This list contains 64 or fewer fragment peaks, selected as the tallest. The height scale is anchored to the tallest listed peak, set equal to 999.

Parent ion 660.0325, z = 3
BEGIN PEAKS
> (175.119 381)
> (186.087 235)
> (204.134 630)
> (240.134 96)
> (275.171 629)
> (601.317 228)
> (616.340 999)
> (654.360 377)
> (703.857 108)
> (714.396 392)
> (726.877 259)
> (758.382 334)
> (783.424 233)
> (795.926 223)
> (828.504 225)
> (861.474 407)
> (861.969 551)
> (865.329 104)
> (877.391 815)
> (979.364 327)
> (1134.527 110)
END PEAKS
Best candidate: KQGVIAASSGNHGQALALAGK
Estimated confidence: probable
PTMs: none
Molecular formula: C84H144N28O27
Calculated monoisotopic mass: 1977.0756 Da
Protein match: Threonine ammonia-lyase / dehydratase (PP_3191, Q88I11)
Taxon: Pseudomonas putida
Residues the ladder does not order: K1-Q2, G3-V4, A6-H12, G13-A15, L16-A17, G20-K21
Explained peaks:
BEGIN PEAKS
> (175.119 381) = none
> (186.087 235) = internal QG
> (204.134 630) = y_2
> (240.134 96) = b_2-NH3
> (275.171 629) = y_3
> (601.317 228) = none
> (616.340 999) = none
> (654.360 377) = precursor-NH3^3+
> (703.857 108) = b_15^2+
> (714.396 392) = none
> (726.877 259) = y_16^2+
> (758.382 334) = none
> (783.424 233) = y_17^2+
> (795.926 223) = b_17^2+
> (828.504 225) = y_9
> (861.474 407) = y_19^2+
> (861.969 551) = y_19^2+ M+1
> (865.329 104) = none
> (877.391 815) = none
> (979.364 327) = none
> (1134.527 110) = none
END PEAKS

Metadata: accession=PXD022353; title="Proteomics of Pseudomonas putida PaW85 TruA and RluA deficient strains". Sampled organism(s): Pseudomonas putida KT2440. Sample conditions: strain: PaW85 (KT2440 isogenic); material: whole cells; genotype: truA deletion; medium: M9 glucose + casamino acids; time: mid-log phase. The protease used was trypsin. Recorded on LTQ Orbitrap XL.